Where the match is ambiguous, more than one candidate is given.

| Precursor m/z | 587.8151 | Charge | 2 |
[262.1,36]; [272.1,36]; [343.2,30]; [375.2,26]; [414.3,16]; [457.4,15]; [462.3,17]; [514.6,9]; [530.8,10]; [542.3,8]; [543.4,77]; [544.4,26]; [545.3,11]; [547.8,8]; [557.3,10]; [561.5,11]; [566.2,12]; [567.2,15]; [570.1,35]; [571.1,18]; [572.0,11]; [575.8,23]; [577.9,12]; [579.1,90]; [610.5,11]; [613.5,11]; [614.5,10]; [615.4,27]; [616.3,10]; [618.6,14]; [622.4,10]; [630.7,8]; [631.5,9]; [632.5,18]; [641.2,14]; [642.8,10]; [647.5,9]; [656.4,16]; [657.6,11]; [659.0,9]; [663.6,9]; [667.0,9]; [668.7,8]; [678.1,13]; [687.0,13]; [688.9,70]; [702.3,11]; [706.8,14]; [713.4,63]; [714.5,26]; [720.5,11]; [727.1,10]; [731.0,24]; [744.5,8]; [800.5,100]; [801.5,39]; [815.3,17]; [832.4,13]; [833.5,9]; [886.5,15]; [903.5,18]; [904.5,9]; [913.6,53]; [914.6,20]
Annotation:
343.2: y3 +APR
414.3: y4 +A
543.4: y5 +E
656.4: y6 +I
713.4: y7 +G
800.5: y8 +S
913.6: y9 +L
457.4: y9 2+
262.1: b2 +FN
375.2: b3 +L
462.3: b4 +S
632.5: b6 +GI
832.4: b8 +EA
903.5: b9 +A
615.4: b6-NH3
272.1: y2 or y5 2+
579.1: prec-H2O 2+
544.4: y5 iso1
616.3: b6-NH3 iso1
714.5: y7 iso1
801.5: y8 iso1
833.5: b8 iso1
904.5: b9 iso1
914.6: y9 iso1
Assignment: FNLSGIEAAPR
Chance of being right: 99%
Next best: none close
Modifications: none
Cleavages seen: 8 of 10
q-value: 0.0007
Measured neutral mass: 1173.616 Da
Stretches of unproven order: F1-N2, P10-R11

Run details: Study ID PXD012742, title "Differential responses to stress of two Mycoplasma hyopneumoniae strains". Organisms in this study: Mesomycoplasma hyopneumoniae J and Mesomycoplasma hyopneumoniae 7448. Sample conditions: strain: 7448; treatment: control (no stress). Digest: trypsin. The instrument was LTQ Orbitrap Elite, and the fragmentation method was CID. MS2 resolution: low (0.5 m/z tolerance).